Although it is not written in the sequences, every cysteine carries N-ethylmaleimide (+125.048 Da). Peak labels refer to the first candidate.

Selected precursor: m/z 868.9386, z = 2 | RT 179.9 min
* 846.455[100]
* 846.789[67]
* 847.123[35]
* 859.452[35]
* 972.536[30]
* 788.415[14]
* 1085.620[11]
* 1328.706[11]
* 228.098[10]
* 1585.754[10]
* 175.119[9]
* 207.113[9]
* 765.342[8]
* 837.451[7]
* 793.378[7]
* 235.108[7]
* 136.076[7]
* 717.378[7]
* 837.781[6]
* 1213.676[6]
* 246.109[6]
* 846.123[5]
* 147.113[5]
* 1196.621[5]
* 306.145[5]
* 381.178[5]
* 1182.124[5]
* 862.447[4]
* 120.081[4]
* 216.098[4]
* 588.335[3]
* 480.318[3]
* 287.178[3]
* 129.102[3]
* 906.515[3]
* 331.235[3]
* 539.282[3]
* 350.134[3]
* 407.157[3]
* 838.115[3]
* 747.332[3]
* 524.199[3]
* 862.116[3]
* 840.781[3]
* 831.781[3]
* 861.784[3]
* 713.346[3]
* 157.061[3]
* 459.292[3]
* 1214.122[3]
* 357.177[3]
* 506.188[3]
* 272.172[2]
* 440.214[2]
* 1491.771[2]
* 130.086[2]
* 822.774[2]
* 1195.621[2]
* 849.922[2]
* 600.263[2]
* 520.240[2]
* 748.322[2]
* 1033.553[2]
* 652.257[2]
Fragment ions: y_1 +K 147.113, y_3 +AI 331.235, y_4 +Q 459.292, y_5 +Q(deam) 588.335, y_6 +E 717.378, y_7 +A 788.415, y_8 +A 859.452, y_9 +I 972.536, y_10 +L 1085.620, y_11 +Q 1213.676, y_12 +D 1328.706, y_13 +Y 1491.771, b_3 +SSA 246.109, b_5 +YD 524.199, b_6 +Q 652.257, b_7 +L 765.342, y_1-H2O 129.102, y_1-NH3 130.086, b_2-H2O 157.061, b_3-H2O 228.098, b_5-H2O 506.188, b_7-H2O 747.332, b_7-NH3 748.322, internal-AYD 350.134, internal-DQL 357.177, internal-YDQ 407.157, internal-YDQL 520.240, immonium Y 136.076
Plausible peptides:
  SSAYDQLIAAEQ(deam)QAIK	0.95
Formula: C75H121N19O28 | Monoisotopic mass: 1735.8628 Da | Matched intensity: 36% | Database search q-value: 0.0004 | Protein: Staphylococcal nuclease domain-containing protein 1 (Tudor-SN, Q9W0S7) | Species: Drosophila melanogaster | Measured neutral mass: 1735.863 Da | Stretches of unproven order: S1-A3, A14-I15

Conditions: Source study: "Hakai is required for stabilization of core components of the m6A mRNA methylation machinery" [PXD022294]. The sample was prepared from Drosophila melanogaster. Sample conditions: strain: S2R+; material: cells; genotype: control knockdown (lacZ dsRNA). Digest: trypsin. Acquisition: HCD on Q Exactive Plus.